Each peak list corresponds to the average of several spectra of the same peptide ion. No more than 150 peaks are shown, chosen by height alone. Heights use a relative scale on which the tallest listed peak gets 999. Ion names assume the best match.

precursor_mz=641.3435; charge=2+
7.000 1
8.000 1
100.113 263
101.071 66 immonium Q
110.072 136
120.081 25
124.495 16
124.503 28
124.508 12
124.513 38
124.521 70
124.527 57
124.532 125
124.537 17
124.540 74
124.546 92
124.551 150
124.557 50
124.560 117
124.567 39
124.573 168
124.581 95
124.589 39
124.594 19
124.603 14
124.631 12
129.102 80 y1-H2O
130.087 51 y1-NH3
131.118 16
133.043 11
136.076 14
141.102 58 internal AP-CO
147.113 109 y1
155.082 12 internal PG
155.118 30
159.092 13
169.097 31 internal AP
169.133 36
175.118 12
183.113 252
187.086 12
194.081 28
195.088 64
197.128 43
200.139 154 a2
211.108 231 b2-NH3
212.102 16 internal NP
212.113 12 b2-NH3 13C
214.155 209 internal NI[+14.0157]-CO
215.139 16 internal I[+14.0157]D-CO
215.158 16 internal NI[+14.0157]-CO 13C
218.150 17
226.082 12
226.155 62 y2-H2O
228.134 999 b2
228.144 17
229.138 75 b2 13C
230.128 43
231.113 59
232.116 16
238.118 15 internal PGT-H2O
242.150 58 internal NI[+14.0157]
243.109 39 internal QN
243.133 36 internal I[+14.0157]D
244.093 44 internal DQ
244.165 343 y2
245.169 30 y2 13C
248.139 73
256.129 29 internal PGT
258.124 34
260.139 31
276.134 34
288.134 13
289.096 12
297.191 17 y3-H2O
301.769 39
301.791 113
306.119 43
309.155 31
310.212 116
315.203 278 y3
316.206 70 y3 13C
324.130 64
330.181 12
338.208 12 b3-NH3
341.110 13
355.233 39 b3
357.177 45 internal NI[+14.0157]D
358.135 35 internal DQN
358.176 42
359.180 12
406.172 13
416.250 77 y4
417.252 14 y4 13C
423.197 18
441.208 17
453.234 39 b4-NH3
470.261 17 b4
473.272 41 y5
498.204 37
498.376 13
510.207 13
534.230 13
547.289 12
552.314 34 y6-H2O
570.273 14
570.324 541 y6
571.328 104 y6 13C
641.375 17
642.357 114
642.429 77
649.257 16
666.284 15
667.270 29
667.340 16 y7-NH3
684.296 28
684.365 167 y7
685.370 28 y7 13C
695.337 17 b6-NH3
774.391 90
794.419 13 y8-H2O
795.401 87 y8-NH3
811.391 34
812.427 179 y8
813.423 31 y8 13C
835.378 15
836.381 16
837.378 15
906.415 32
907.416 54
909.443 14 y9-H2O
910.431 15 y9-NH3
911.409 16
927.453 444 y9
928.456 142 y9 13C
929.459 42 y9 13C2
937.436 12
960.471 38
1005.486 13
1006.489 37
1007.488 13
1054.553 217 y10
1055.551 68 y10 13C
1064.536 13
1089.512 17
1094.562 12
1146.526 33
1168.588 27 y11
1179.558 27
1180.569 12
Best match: LNI[+14.0157]DQNPGTAPK
Confidence: 99%
Modified residues: methylation on I3
Explained intensity: 59%
Bonds covered: 11 of 11
Source protein: Thioredoxin 1 (trxA, P0AA25)

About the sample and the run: This sample is of Escherichia coli origin. Ions fragmented via HCD.